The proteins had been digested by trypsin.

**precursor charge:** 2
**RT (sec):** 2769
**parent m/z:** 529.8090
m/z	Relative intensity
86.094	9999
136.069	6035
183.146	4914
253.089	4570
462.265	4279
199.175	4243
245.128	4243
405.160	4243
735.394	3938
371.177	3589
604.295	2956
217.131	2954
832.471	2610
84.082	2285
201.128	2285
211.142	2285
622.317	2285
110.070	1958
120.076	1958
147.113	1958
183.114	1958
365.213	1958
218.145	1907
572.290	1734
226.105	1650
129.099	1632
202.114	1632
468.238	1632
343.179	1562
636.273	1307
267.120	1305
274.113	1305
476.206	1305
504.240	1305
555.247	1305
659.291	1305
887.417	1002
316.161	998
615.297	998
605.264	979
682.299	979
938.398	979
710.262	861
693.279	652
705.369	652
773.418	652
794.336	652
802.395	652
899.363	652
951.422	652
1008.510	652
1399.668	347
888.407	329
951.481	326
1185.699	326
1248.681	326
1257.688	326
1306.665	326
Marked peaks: y(1) = 147.113 | y(2) = 218.145 | y(3) = 365.213 | y(4) = 462.265 | y(5) = 622.317 | y(6) = 735.394 | y(7) = 832.471 | y(2)-NH3 = 201.128 | y(5)-NH3 = 605.264 | a(2) = 199.175 | internal PFA = 316.161 | internal PLC[Carbamidomethyl] = 371.177 | internal C[Carbamidomethyl]PF = 405.160 | internal PLC[Carbamidomethyl]PF = 615.297 | immonium K-NH3 = 84.082 | immonium L/I = 86.094
Top candidate: IIPLC[Carbamidomethyl]PFAK (0.99)
PTMs: carbamidomethylation on C5 | Calculated monoisotopic mass: 1057.5994 Da | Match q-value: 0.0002 | Observed mass: 1057.603 Da | Stretches of unproven order: none